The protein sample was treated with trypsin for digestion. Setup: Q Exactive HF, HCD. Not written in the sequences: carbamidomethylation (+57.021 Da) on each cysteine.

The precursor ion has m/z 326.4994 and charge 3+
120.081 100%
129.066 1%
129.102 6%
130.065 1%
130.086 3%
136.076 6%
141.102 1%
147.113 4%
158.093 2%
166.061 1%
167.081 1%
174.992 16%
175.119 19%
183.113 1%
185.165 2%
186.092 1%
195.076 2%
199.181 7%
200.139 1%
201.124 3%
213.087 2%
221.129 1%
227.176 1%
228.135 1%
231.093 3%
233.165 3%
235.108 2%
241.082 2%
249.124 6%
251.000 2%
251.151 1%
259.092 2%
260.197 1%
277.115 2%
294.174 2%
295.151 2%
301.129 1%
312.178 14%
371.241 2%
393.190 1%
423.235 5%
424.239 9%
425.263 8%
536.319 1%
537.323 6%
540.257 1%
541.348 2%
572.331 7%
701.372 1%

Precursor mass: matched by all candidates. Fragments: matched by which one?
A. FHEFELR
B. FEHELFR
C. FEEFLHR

C
Counting the matched b and y ions gives 1 for A, 3 for B and 6 for C.

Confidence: 99%
Fragment ions:
- Imm-F, 120.08
- y1-NH3, 158.09
- y1, 175.12
- internal EE-H2O, 241.08
- a2, 249.12
- internal LH, 251.15
- internal EE, 259.09
- b2, 277.12
- y2-NH3, 295.15
- y2, 312.18
- y3, 425.26
- y4, 572.33
- y5, 701.37